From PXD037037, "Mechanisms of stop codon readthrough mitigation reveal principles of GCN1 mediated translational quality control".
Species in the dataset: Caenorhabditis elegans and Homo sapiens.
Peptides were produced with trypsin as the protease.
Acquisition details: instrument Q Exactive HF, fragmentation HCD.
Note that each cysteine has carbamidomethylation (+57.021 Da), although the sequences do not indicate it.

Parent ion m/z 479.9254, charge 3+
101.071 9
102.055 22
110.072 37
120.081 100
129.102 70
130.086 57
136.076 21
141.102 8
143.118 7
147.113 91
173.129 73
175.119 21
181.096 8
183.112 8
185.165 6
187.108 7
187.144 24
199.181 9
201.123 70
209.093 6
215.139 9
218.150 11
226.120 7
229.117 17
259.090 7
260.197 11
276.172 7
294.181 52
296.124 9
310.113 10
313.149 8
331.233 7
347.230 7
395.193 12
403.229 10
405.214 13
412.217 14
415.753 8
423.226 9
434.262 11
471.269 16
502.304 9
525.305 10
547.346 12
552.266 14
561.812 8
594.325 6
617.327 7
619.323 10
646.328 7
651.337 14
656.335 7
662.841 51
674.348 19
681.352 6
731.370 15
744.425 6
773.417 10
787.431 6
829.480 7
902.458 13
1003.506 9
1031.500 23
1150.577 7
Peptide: ISDRTTLVEEFK (99%)
Calculated monoisotopic mass: 1436.7511 Da | Precursor error: +2.3 ppm | Backbone bonds with an ion: 9 of 11 | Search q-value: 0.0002 | Measured neutral mass: 1436.754 Da | Order not shown by the fragments: R4-T6
Peak assignments:
147.113: y1
294.181: y2
423.226: y3
552.266: y4
651.337: y5
561.812: y9 2+
619.323: y10 2+
662.841: y11 2+
201.123: b2
674.348: b6
787.431: b7
646.328: b11 2+
129.102: y1-H2O
130.086: y1-NH3
276.172: y2-H2O
405.214: y3-H2O
183.112: b2-H2O
656.335: b6-H2O
173.129: a2
187.144: internal TL-CO
215.139: internal TL
229.117: internal VE
259.090: internal EE
102.055: immonium E
120.081: immonium F